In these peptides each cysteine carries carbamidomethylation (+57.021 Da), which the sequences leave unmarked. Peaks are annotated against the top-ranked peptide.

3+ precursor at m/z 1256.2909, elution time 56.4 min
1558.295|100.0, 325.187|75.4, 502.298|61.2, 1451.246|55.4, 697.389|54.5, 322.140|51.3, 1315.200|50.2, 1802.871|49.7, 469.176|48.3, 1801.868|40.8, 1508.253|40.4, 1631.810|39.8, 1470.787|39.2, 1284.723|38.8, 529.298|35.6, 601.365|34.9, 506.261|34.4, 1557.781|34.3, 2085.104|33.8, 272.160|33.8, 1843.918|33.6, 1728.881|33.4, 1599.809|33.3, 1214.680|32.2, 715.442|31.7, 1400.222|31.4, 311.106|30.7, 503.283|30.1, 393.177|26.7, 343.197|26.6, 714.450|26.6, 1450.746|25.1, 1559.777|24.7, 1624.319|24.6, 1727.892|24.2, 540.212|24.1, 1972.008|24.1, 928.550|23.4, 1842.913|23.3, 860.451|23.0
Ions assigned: none made
Top hit: none found
Neutral mass: 3765.851 Da

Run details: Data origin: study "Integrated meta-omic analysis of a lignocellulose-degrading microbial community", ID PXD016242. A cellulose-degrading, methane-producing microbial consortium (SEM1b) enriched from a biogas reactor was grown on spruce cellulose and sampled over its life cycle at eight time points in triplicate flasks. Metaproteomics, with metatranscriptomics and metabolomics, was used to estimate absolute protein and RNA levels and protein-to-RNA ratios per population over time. Experimental condition: organism: SEM1b microbial consortium (Ruminiclostridium thermocellum, Coprothermobacter proteolyticus, Methanothermobacter thermautotrophicus and others); material: cells from culture; medium: spruce cellulose medium; time: 13 h. The protease used was trypsin. Acquisition: HCD on Q Exactive.